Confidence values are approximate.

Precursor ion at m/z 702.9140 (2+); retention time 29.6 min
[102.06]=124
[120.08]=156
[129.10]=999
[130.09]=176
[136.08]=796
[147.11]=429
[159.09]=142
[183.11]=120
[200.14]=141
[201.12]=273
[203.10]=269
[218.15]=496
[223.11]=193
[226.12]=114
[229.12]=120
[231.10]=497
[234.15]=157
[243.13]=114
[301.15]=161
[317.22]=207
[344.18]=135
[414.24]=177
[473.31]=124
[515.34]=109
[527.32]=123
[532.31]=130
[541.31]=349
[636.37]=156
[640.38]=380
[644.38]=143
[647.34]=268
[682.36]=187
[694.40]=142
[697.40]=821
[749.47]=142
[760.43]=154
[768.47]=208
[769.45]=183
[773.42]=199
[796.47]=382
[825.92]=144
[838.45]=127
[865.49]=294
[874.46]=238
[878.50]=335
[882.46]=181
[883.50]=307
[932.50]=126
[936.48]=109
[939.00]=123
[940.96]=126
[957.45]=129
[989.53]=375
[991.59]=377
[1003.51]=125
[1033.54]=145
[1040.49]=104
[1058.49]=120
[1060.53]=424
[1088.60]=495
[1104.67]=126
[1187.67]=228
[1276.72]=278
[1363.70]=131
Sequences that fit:
  KGDIIELYGVVAK [65%]
  KGDLIELYGVVAK [30%]
Measured neutral mass: 1403.813 Da
Peak identities (top candidate): 147.11 [y1], 218.15 [y2], 317.22 [y3], 473.31 [y5], 636.37 [y6], 749.47 [y7], 878.50 [y8], 991.59 [y9], 1104.67 [y10], 1276.72 [y12], 301.15 [b3], 414.24 [b4], 527.32 [b5], 769.45 [b7], 932.50 [b8], 989.53 [b9], 1088.60 [b10], 1187.67 [b11], 129.10 [y1-H2O], 130.09 [y1-NH3], 200.14 [y2-H2O], 201.12 [y2-NH3], 694.40 [prec-NH3++], 102.06 [E immonium], 136.08 [Y immonium]

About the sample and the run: Organisms in this study: Nitratidesulfovibrio vulgaris str. Hildenborough and Methanococcus maripaludis S2. Sample details: treatment: monoculture; material: whole cells; medium: CCMA medium, anaerobic, 37 °C; time: stationary phase. The peptides come from proteins digested with trypsin. Fragmentation was carried out by HCD, with Orbitrap Exploris 480 as the instrument.